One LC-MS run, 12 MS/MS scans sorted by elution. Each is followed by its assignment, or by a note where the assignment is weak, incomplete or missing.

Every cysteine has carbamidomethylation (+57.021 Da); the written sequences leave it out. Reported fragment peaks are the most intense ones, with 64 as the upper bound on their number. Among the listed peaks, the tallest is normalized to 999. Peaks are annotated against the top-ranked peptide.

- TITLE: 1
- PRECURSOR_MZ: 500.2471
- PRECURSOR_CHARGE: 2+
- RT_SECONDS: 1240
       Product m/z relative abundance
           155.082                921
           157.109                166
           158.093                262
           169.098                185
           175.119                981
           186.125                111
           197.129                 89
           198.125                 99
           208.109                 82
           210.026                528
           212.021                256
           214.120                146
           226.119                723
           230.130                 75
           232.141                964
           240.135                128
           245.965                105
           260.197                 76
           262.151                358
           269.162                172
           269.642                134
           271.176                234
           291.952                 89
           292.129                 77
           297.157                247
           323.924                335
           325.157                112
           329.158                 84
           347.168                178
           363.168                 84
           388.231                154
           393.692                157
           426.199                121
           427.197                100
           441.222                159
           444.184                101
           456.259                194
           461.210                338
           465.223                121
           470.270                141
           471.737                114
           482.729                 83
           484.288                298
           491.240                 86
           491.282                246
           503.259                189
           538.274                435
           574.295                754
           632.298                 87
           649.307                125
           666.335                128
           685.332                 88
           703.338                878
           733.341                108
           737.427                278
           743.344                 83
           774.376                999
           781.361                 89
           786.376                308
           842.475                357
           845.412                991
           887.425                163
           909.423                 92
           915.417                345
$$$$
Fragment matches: 155.082 [b2] | 157.109 [y1-H2O] | 158.093 [y1-NH3] | 169.098 [internal PA] | 175.119 [y1] | 198.125 [a3] | 208.109 [b3-H2O] | 226.119 [b3] | 232.141 [y2] | 240.135 [internal PAA] | 269.162 [a4] | 297.157 [b4] | 329.158 [y3-H2O] | 347.168 [y3] | 426.199 [b5] | 444.184 [y4-NH3] | 461.210 [y4] | 471.737 [y9 2+] | 491.240 [parent-H2O 2+] | 574.295 [y5] | 685.332 [y6-H2O] | 703.338 [y6] | 774.376 [y7] | 845.412 [y8]
Shortlist:
1. GPAAEINN(+0.98)GR (confident)
Mods: deamidation on N8
Order not fixed by the main ion series: none

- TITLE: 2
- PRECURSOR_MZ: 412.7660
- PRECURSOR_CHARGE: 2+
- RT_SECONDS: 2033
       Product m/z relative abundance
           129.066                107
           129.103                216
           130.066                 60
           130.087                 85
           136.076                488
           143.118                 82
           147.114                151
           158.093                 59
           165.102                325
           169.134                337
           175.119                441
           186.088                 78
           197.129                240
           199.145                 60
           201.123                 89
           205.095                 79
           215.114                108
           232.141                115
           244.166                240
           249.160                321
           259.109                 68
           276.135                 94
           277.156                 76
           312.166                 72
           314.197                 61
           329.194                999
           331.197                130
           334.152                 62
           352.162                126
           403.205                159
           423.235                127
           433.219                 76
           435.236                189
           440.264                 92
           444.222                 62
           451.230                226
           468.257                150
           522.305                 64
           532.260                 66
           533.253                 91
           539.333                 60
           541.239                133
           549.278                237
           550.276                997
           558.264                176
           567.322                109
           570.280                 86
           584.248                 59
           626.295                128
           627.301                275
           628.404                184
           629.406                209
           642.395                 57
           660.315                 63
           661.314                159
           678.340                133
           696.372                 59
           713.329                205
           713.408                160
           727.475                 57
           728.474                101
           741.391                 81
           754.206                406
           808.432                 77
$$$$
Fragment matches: 129.103 [y1-H2O] | 130.087 [y1-NH3] | 147.114 [y1] | 169.134 [a2] | 197.129 [b2] | 244.166 [y2] | 331.197 [y3] | 628.404 [y6] | 727.475 [y7]
Shortlist:
1. PVVVVSPK (likely)

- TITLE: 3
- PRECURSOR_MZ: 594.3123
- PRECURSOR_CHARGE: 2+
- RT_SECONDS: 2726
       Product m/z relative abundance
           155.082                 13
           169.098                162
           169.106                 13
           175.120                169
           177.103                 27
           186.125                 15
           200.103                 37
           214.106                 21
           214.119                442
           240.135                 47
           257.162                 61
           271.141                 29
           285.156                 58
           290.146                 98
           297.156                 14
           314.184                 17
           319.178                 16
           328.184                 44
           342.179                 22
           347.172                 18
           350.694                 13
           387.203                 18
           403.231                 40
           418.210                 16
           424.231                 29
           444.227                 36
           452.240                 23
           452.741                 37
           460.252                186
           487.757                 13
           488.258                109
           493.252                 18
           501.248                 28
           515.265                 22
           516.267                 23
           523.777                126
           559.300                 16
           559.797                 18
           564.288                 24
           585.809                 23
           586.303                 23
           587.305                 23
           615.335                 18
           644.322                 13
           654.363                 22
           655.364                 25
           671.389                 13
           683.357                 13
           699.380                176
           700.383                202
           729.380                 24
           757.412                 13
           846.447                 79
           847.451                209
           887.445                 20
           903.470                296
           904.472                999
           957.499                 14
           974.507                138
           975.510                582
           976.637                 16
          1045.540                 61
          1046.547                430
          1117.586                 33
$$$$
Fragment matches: 175.120 [y1] | 186.125 [a3] | 200.103 [internal AAG] | 214.119 [b3] | 257.162 [a4] | 271.141 [internal AAAG] | 285.156 [b4] | 290.146 [y2] | 297.156 [internal E(-18.01)KG] | 314.184 [a5] | 342.179 [b5] | 347.172 [internal AAGF] | 387.203 [internal FE(-18.01)K] | 403.231 [y3] | 444.227 [internal GFE(-18.01)K] | 452.240 [y8 2+] | 460.252 [y4] | 487.757 [y9 2+] | 699.380 [y6] | 846.447 [y7] | 903.470 [y8] | 974.507 [y9] | 1045.540 [y10]
Shortlist:
1. AAAAGFE(-18.01)KGIDR (likely)

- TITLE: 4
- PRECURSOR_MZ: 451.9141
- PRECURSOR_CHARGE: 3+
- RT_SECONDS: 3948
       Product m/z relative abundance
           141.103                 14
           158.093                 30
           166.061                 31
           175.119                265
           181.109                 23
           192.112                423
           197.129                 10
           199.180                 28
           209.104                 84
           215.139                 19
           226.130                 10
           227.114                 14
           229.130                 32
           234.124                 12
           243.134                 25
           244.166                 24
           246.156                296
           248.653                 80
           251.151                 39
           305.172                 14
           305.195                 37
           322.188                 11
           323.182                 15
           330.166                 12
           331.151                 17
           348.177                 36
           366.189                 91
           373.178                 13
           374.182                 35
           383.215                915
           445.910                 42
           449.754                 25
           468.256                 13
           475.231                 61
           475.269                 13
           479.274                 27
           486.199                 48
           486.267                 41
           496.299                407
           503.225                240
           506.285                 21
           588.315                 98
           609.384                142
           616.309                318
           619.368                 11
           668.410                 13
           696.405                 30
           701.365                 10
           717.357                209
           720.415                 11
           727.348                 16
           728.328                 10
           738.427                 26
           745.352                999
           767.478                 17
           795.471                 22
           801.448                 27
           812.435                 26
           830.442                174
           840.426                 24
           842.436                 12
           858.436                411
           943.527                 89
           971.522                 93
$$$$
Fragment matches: 158.093 [y1-NH3] | 175.119 [y1] | 181.109 [internal HA-CO] | 192.112 [y3 2+] | 209.104 [internal HA] | 229.130 [y2-NH3] | 244.166 [a3] | 246.156 [y2] | 248.653 [y4 2+] | 251.151 [internal LH] | 305.195 [y5 2+] | 322.188 [internal LHA] | 366.189 [y3-NH3] | 383.215 [y3] | 445.910 [parent-H2O 3+] | 479.274 [y4-NH3] | 496.299 [y4] | 609.384 [y5] | 717.357 [a8] | 727.348 [b8-H2O] | 745.352 [b8] | 830.442 [a9] | 840.426 [b9-H2O] | 858.436 [b9] | 943.527 [a10] | 971.522 [b10]
Shortlist:
1. LASM(+15.99)AASPLLHAR (possible)

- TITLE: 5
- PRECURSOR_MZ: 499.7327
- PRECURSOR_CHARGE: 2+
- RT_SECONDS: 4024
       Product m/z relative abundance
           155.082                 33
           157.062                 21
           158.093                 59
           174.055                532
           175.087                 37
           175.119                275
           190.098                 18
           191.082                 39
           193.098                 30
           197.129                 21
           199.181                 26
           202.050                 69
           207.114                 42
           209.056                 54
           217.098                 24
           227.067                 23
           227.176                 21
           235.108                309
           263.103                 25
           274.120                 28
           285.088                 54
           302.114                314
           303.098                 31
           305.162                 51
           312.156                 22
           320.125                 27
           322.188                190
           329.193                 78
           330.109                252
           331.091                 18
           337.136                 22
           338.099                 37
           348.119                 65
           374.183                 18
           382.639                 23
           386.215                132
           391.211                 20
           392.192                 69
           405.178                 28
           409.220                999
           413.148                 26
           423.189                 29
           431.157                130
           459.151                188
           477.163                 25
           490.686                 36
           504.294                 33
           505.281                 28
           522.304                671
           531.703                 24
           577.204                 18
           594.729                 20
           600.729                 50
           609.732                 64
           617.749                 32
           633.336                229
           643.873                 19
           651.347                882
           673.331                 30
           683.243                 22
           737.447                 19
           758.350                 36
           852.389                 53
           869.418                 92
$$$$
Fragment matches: 158.093 [y1-NH3] | 175.119 [y1] | 207.114 [internal SF-CO] | 217.098 [internal SF-H2O] | 235.108 [internal SF] | 305.162 [y2-NH3] | 320.125 [a2] | 322.188 [y2] | 330.109 [b2-H2O] | 348.119 [b2] | 391.211 [y3-H2O] | 392.192 [y3-NH3] | 409.220 [y3] | 459.151 [b3-H2O] | 477.163 [b3] | 504.294 [y4-H2O] | 505.281 [y4-NH3] | 522.304 [y4] | 633.336 [y5-H2O] | 651.347 [y5] | 852.389 [y6-NH3] | 869.418 [y6]
Shortlist:
1. EW(+31.99)ELSFR (probable)
Mods: dioxidation on W2
Order not fixed by the main ion series: none

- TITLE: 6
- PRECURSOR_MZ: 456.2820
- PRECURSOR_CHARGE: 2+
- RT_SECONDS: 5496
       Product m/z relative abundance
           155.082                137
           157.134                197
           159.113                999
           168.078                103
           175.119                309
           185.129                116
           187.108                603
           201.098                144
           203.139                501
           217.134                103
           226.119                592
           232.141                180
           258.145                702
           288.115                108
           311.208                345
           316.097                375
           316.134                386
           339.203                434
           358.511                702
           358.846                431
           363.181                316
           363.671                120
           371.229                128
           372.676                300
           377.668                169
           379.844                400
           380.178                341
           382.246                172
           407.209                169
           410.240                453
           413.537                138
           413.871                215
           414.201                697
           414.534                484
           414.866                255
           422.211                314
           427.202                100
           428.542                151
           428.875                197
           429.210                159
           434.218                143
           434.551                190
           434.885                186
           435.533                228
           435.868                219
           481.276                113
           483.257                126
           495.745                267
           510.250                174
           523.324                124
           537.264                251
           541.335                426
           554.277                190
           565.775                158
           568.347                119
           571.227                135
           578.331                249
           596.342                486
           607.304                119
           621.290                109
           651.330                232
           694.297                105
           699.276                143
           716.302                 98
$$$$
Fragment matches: 159.113 [a2] | 185.129 [y2-H2O] | 187.108 [b2] | 203.139 [y2] | 226.119 [internal PGA] | 258.145 [b3] | 339.203 [internal ALPG] | 371.229 [b4] | 410.240 [internal PGALA] | 541.335 [y6] | 568.347 [a7] | 578.331 [b7-H2O] | 596.342 [b7]
Shortlist:
1. SVALPGALAL (confident)
Mods: none
Order not fixed by the main ion series: S1-V2, P5-A7, A9-L10

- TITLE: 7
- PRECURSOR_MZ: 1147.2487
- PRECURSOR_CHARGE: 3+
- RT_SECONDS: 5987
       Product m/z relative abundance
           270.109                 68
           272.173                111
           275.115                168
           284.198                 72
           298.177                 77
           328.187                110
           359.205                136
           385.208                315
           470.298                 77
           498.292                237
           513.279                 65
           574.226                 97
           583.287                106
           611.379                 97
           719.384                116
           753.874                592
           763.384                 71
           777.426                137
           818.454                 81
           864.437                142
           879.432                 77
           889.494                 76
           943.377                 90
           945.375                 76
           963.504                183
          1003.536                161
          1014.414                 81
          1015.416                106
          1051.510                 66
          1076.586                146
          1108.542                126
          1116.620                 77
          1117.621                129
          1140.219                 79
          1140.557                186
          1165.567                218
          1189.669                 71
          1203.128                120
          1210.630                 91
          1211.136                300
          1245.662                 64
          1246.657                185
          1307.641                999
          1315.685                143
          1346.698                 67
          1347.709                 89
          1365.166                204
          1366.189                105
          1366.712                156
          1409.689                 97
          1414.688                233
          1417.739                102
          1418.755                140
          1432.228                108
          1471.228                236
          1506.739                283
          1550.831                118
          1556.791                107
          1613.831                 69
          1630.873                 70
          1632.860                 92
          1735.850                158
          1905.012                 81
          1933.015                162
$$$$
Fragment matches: 270.109 [internal PGD] | 284.198 [internal IGI] | 328.187 [b3] | 385.208 [b4] | 470.298 [a5] | 498.292 [b5] | 513.279 [internal PTTGR] | 583.287 [y11 2+] | 611.379 [b6] | 753.874 [y14 2+] | 1051.510 [y21 2+] | 1165.567 [y11] | 1307.641 [y26 2+] | 1365.166 [y27 2+] | 1409.689 [y13] | 1414.688 [y28 2+] | 1471.228 [y29 2+] | 1506.739 [y14] | 1735.850 [y17] | 1905.012 [a20] | 1933.015 [b20]
Shortlist:
1. DVIGILVDPTTGRPPGDSAAPPFPGAEFAPYSAR at M+1 (probable)
Mods: none
Order not fixed by the main ion series: D1-I3, P9-R13, P14-D17, S18-A20, P22-F23, P24-R34

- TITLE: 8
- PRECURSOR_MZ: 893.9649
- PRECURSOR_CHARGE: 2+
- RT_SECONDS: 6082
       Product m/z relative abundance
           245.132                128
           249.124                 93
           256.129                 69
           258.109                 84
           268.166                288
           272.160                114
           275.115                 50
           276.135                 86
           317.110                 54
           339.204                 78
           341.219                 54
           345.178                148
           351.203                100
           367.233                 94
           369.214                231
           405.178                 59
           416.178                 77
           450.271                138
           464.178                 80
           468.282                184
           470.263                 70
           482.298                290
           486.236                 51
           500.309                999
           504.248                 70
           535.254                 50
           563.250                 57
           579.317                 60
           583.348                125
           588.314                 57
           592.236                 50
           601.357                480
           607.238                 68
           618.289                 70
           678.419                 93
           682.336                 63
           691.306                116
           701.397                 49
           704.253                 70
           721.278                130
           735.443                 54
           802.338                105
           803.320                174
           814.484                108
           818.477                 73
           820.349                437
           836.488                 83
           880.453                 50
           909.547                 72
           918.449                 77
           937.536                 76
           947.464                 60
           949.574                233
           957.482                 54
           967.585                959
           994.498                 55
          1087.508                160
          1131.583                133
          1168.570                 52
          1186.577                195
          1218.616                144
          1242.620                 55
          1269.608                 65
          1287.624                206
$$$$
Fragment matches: 258.109 [internal QE] | 268.166 [internal PGL] | 272.160 [y3-H2O] | 276.135 [internal FQ] | 317.110 [internal NSD] | 367.233 [internal PGLV] | 369.214 [internal TPLG] | 405.178 [internal FQE] | 416.178 [b4] | 464.178 [internal NSDF] | 468.282 [internal PGLVT] | 482.298 [y5-H2O] | 500.309 [y5] | 535.254 [a5] | 563.250 [b5] | 583.348 [y6-H2O] | 601.357 [y6] | 691.306 [b6] | 802.338 [b7-H2O] | 803.320 [b7-NH3] | 820.349 [b7] | 949.574 [y10-H2O] | 967.585 [y10] | 1087.508 [b10] | 1168.570 [b11-H2O] | 1186.577 [b11] | 1269.608 [b12-H2O] | 1287.624 [b12]
Shortlist:
1. VNSDFQEPGLVTPLGTL (probable)
Mods: none
Order not fixed by the main ion series: V1-D4, P8-L10, P13-L17

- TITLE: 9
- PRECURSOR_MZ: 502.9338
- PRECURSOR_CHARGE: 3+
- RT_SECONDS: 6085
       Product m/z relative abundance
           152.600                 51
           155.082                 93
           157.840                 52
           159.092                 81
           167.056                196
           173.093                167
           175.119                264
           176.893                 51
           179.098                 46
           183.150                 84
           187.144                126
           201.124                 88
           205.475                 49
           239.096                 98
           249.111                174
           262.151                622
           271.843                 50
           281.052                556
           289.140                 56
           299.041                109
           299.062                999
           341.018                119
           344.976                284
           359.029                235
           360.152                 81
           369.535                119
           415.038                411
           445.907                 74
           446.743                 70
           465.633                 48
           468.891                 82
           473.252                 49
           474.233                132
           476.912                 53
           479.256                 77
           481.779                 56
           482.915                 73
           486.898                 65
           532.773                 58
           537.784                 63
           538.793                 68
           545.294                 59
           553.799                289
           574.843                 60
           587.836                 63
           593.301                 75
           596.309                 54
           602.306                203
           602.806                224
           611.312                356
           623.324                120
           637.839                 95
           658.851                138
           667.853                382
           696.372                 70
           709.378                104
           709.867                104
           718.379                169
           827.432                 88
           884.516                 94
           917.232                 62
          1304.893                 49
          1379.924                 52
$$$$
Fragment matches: 155.082 [b2-H2O] | 173.093 [b2] | 175.119 [y1] | 262.151 [y2] | 360.152 [y3-NH3] | 474.233 [y4] | 479.256 [y13 3+] | 602.306 [y11-H2O 2+] | 602.806 [y11-NH3 2+] | 611.312 [y11 2+] | 658.851 [y12-H2O 2+] | 667.853 [y12 2+] | 709.378 [y13-H2O 2+] | 709.867 [y13-NH3 2+] | 718.379 [y13 2+] | 884.516 [y8]
Shortlist:
1. ATLDAIIALIPDSR with a calcium ion in place of two protons (+37.947 Da) (unlocalised) (probable)

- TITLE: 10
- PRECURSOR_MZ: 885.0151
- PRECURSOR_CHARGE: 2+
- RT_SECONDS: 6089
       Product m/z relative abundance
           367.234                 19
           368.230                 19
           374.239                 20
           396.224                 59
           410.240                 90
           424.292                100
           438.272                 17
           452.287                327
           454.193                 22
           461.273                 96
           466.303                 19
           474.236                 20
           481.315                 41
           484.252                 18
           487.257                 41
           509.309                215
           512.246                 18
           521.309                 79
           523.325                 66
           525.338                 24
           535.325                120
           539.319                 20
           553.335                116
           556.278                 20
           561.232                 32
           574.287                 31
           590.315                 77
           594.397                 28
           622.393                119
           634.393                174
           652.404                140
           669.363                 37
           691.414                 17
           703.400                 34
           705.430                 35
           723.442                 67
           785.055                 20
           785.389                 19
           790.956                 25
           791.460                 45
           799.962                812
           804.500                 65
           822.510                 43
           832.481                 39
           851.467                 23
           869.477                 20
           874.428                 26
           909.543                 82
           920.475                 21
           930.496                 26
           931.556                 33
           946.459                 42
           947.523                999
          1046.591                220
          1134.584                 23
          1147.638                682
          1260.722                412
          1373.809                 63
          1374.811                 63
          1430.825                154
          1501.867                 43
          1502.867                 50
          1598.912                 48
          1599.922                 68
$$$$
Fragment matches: 368.230 [a5] | 374.239 [y3] | 396.224 [b5] | 452.287 [internal PAGLI] | 461.273 [y4] | 481.315 [a6] | 487.257 [internal PFIE] | 509.309 [b6] | 553.335 [internal PAGLIT] | 574.287 [internal PFIES] | 590.315 [y5] | 594.397 [a7] | 622.393 [b7] | 703.400 [y6] | 705.430 [b8-H2O] | 723.442 [b8] | 790.956 [y15-H2O 2+] | 791.460 [y15-H2O 2+ M+1] | 799.962 [y15 2+] | 804.500 [b9-H2O] | 822.510 [b9] | 930.496 [y8-NH3] | 947.523 [y8] | 1046.591 [y9] | 1147.638 [y10] | 1260.722 [y11] | 1373.809 [y12] | 1374.811 [y12 M+1] | 1430.825 [y13] | 1501.867 [y14] | 1502.867 [y14 M+1] | 1598.912 [y15] | 1599.922 [y15 M+1]
Shortlist:
1. AVPAGLITVPFIESINK (confident)
Mods: none
Order not fixed by the main ion series: A1-V2, P10-F11, I15-K17

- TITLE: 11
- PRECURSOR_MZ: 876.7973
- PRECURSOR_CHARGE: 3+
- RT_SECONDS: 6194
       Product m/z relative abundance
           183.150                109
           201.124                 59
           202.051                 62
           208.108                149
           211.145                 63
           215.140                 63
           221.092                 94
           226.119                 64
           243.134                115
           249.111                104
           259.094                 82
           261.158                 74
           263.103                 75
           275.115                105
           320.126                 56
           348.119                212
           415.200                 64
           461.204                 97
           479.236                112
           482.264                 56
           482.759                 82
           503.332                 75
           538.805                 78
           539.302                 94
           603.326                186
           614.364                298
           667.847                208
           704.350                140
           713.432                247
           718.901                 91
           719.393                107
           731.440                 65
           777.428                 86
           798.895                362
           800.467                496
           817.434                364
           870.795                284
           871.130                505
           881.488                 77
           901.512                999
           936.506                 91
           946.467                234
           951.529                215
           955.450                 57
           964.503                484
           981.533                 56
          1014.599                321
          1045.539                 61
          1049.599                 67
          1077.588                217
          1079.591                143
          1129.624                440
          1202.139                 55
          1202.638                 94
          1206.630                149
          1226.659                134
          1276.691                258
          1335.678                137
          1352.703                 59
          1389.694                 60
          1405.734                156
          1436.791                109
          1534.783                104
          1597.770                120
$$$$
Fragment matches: 201.124 [internal SL] | 208.108 [b2-H2O] | 215.140 [internal IT] | 226.119 [b2] | 243.134 [internal LE] | 259.094 [internal EE] | 261.158 [internal LF] | 263.103 [internal FD] | 479.236 [b5-NH3] | 482.264 [b10-H2O 2+] | 482.759 [b10-NH3 2+] | 503.332 [y4] | 538.805 [b11-H2O 2+] | 539.302 [b11-NH3 2+] | 603.326 [b12-H2O 2+] | 614.364 [y5] | 667.847 [b13-H2O 2+] | 704.350 [b8-NH3] | 713.432 [y6] | 798.895 [b15-H2O 2+] | 800.467 [y7] | 817.434 [b9-NH3] | 870.795 [parent-H2O 3+] | 871.130 [parent-NH3 3+] | 901.512 [y8] | 964.503 [b10-NH3] | 981.533 [b10] | 1014.599 [y9] | 1077.588 [b11-NH3] | 1129.624 [y10] | 1202.139 [y22 2+] | 1202.638 [y22 2+ M+1] | 1206.630 [b12-NH3] | 1276.691 [y11] | 1335.678 [b13-NH3] | 1352.703 [b13] | 1405.734 [y12] | 1534.783 [y13] | 1597.770 [b15-NH3]
Shortlist:
1. QPGGRPGALFLEEFDITSVE(-18.01)SLKR (likely)

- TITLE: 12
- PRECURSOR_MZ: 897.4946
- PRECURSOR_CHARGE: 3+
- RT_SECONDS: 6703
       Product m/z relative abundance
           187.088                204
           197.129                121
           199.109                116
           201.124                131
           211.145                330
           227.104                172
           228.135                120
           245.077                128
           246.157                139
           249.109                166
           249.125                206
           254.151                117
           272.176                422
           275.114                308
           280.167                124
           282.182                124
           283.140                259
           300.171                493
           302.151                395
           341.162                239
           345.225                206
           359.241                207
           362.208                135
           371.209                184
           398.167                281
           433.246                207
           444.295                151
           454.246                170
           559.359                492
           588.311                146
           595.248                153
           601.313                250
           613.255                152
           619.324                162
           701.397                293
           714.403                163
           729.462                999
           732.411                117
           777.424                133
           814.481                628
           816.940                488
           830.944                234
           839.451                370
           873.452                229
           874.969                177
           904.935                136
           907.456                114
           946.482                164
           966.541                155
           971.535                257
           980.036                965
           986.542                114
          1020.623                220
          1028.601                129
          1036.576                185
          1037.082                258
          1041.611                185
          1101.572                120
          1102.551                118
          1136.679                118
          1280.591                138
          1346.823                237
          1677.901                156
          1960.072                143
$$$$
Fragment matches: 201.124 [internal IS] | 211.145 [internal LP] | 246.157 [y2] | 249.125 [internal TF] | 272.176 [a2] | 282.182 [internal PLA] | 283.140 [internal PGQ] | 300.171 [b2] | 359.241 [y3] | 362.208 [internal TFL] | 371.209 [b3] | 398.167 [internal PGQD] | 433.246 [internal ATFL] | 454.246 [b4-H2O] | 559.359 [y5] | 601.313 [b5-H2O] | 619.324 [b5] | 714.403 [b6-H2O] | 729.462 [y7] | 732.411 [b6] | 830.944 [y17-NH3 2+] | 839.451 [y17 2+] | 874.969 [y18 2+] | 971.535 [y20-NH3 2+] | 980.036 [y20 2+] | 1036.576 [y21 2+] | 1037.082 [y21 2+ M+1] | 1101.572 [b22-NH3 2+] | 1677.901 [y17]
Shortlist:
1. LWATFLPLAE(-18.01)PGQDGSAPKGISILAR (unlikely)
2. LWATFLPLAEPGQD(-18.01)GSAPKGISILAR (unlikely)
3. LWATFLPLAEPGQDGS(-18.01)APKGISILAR (unlikely)
The site of the modification is ambiguous.

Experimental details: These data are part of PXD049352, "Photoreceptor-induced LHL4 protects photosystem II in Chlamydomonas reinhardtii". The biological material was derived from Chlamydomonas reinhardtii. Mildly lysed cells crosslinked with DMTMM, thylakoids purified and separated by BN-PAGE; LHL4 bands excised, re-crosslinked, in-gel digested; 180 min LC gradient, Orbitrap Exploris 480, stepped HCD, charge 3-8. The proteins underwent trypsin digestion. Source instrument: Orbitrap Exploris 480.